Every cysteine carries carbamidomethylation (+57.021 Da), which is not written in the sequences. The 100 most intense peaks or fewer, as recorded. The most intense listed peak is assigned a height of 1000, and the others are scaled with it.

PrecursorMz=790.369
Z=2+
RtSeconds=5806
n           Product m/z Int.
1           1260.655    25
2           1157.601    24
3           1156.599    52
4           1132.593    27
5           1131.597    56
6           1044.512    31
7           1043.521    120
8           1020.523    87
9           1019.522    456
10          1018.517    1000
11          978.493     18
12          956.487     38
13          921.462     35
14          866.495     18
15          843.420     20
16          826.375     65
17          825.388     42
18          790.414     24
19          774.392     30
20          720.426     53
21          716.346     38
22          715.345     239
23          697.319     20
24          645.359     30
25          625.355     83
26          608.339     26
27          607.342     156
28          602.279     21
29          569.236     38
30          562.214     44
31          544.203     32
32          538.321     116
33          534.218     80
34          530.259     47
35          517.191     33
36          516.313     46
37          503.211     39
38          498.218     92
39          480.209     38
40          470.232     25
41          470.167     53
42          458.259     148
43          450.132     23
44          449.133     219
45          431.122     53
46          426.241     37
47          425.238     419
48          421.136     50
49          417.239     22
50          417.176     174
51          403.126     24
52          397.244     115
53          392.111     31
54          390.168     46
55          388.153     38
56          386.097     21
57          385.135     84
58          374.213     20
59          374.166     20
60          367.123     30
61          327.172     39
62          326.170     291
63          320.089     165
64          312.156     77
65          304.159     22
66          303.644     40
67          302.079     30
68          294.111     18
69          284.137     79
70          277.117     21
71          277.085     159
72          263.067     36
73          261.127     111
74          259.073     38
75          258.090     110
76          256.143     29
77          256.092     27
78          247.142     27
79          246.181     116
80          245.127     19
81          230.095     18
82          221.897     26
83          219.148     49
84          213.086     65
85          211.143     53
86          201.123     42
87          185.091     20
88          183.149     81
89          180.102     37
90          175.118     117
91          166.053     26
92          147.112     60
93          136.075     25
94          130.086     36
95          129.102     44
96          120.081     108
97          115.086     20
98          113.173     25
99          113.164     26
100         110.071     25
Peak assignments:
* 120.081 = imm(F)
* 175.118 = y1
* 256.092 = b3-CH4SO
* 302.079 = b3-H2O
* 304.159 = y2
* 320.089 = b3
* 374.166 = int(PFE)
* 385.135 = b4-CH4SO
* 390.168 = int(M[Oxidation]EI)
* 392.111 = int(DM[Oxidation]E)
* 417.239 = y3
* 421.136 = a4
* 431.122 = b4-H2O
* 449.133 = b4
* 498.218 = b5-CH4SO
* 503.211 = int(PFEE)
* 516.313 = y4
* 534.218 = a5
* 544.203 = b5-H2O
* 562.214 = b5
* 602.279 = int(PFEEV)
* 645.359 = y5
* 774.392 = y6
* 921.462 = y7
* 1018.517 = y8
* 1019.522 = y8 M+1
* 1020.523 = y8 M+2
* 1131.597 = y9
* 1132.593 = y9 M+1
* 1260.655 = y10
Proposed sequence: GDM[Oxidation]EIPFEEVLER
Reliability: firm
Modifications: oxidation on M3
Chemical formula: C68H106N16O25S
Monoisotopic mass: 1578.7236 Da
Explained intensity: 41%
Bond coverage: 10 of 12
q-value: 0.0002
Protein match: Wolframin (WFS1, O76024)
Location: 82-94
Species: Homo sapiens
Precursor neutral mass: 1578.723 Da

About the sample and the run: Species in the dataset: Caenorhabditis elegans and Homo sapiens. Protease for the digest: trypsin. The fragmentation method was HCD, and the measurements were made on Q Exactive HF.